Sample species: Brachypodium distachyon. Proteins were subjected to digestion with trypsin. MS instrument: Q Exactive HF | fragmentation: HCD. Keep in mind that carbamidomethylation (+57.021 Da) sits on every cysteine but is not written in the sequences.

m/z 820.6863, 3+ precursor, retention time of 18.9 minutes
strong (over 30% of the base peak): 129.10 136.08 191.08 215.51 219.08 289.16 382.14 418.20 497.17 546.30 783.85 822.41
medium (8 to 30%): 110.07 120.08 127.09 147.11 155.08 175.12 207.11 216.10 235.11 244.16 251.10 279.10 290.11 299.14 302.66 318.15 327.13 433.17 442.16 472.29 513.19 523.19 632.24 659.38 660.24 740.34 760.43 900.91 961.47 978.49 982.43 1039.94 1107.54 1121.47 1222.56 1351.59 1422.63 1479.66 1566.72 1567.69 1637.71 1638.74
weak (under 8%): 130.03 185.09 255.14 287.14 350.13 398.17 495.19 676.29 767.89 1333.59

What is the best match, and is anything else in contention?
1) M[Oxidation]AYDYYASGAEDEW[Dioxidation]TLKENR	fairly confident

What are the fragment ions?
y1 = 175.12, y2 = 289.16, y3 = 418.20, y4 = 546.30, y5 = 659.38, y6 = 760.43, y7 = 978.49, y8 = 1107.54, y9 = 1222.56, y10 = 1351.59, y11 = 1422.63, y12 = 1479.66, y12^2 = 740.34, y13 = 1566.72, y13^2 = 783.85, y14 = 1637.71, y15^2 = 900.91, y16^2 = 982.43, y17^2 = 1039.94, y18^2 = 1121.47, b2 = 219.08, b3 = 382.14, b4 = 497.17, b5 = 660.24, y7-NH3 = 961.47, y10-H2O = 1333.59, b2-CH4SO = 155.08, b3-CH4SO = 318.15, b4-CH4SO = 433.17, a2 = 191.08, a5 = 632.24, internal AY-CO = 207.11, internal ASG = 216.10, internal AY = 235.11, internal YD-CO = 251.10, internal YD = 279.10, internal ASGA = 287.14, internal YY-CO = 299.14, internal YY = 327.13, internal AYD = 350.13, internal YYA = 398.17, internal YDY = 442.16, internal AYDY = 513.19, immonium Y = 136.08

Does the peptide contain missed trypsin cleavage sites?
1; cleavage was missed after K17.

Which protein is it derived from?
(S)-2-hydroxy-acid oxidase (LOC100842068, I1GMI4), residues 21 to 40.